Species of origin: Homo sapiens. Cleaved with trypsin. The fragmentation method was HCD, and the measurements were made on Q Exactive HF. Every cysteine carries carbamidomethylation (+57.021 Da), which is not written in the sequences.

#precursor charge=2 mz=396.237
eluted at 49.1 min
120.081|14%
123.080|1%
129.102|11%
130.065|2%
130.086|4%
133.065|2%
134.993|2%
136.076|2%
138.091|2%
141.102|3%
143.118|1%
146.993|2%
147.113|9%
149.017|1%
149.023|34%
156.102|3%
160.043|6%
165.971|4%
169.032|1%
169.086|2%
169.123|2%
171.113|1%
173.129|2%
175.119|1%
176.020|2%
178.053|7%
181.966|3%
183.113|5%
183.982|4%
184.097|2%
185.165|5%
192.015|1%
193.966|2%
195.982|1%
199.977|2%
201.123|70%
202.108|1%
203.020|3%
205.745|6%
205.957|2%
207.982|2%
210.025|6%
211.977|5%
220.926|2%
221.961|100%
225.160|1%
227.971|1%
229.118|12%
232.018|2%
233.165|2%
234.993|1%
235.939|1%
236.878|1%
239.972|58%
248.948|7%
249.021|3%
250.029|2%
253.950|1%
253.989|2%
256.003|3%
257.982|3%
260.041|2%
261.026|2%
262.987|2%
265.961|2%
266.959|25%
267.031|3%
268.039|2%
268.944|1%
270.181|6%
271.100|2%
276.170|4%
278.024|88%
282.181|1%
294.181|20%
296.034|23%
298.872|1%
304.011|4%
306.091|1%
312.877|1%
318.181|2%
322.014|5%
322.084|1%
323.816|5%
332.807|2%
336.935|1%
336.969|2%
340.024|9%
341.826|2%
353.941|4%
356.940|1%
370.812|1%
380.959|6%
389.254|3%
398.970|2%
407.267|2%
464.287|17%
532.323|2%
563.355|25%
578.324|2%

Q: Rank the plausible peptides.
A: DLVGIFK, probability 98%

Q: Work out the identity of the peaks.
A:
- immonium F, 120.081
- y1-H2O+, 129.102
- y1-NH3+, 130.086
- y1+, 147.113
- a2+, 201.123
- b2+, 229.118
- int. LVG, 270.181
- y2-H2O+, 276.170
- y5++, 282.181
- y2+, 294.181
- int. GIF, 318.181
- y3-H2O+, 389.254
- y3+, 407.267
- y4+, 464.287
- y5+, 563.355

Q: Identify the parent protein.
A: WD repeat, SAM and U-box domain-containing protein 1 (WDSUB1, Q8N9V3), residues 348 to 354.